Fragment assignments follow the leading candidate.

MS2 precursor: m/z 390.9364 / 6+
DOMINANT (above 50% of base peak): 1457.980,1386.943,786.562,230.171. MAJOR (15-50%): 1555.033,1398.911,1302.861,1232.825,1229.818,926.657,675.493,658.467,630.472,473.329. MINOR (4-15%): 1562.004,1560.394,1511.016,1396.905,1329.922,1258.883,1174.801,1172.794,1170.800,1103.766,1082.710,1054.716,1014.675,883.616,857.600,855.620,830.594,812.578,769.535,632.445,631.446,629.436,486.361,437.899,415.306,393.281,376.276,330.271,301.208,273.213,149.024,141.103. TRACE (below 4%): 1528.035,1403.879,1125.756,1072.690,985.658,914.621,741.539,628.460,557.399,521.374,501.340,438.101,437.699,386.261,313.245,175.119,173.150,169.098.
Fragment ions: 376.276: y1+ +K[TMT6plex], 473.329: y2+ +P, 830.594: y3+ +K[TMT6plex], 1258.883: y5+ +AK[TMT6plex], 1329.922: y6+ +A, 1386.943: y7+ +G, 1457.980: y8+ +A, 1555.033: y9+ +P, 786.562: b3+ +AK[TMT6plex]K[TMT6plex], 883.616: b4+ +P, 1082.710: b7+ +AGA, 1511.016: b9+ +AK[TMT6plex], 812.578: y3-H2O+, 769.535: b3-NH3+, 855.620: a4+, 1054.716: a7+, 1170.800: p++, 141.103: internal PA-CO, 169.098: internal PA, 857.600: internal AAK[TMT6plex]K[TMT6plex], 230.171: cleaved tag
Potential peptides:
  AK[TMT6plex]K[TMT6plex]PAGAAK[TMT6plex]K[TMT6plex]PK[TMT6plex] | 99%
Elemental formula: C94[13C]20H199N22[15N]5O23
Share of listed intensity explained: 56%
Bonds covered: 8 of 11
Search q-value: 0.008
Species: Homo sapiens
Neutral mass: 2339.575 Da
Residues the ladder does not order: A1-K3, A8-K9

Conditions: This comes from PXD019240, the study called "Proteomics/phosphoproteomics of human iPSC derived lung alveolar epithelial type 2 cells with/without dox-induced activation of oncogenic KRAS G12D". Sample origin: Homo sapiens. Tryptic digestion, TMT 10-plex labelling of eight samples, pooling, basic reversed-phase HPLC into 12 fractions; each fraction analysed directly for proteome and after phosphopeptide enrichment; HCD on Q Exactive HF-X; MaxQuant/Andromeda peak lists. Recorded for this sample: strain: iPSC line with NKX2-1 GFP and SFTPC tdTomato reporters; material: iPSC-derived alveolar epithelial type 2 cells; genotype: doxycycline-inducible KRAS G12D in AAVS1; extract: phosphopeptide enrichment; tmt mix: doxycycline vs vehicle. The protein sample was treated with trypsin for digestion. The mass spectrometer was Q Exactive HF-X. The peak lists were processed by MaxQuant, which moves fragments of known charge to their 1+ m/z.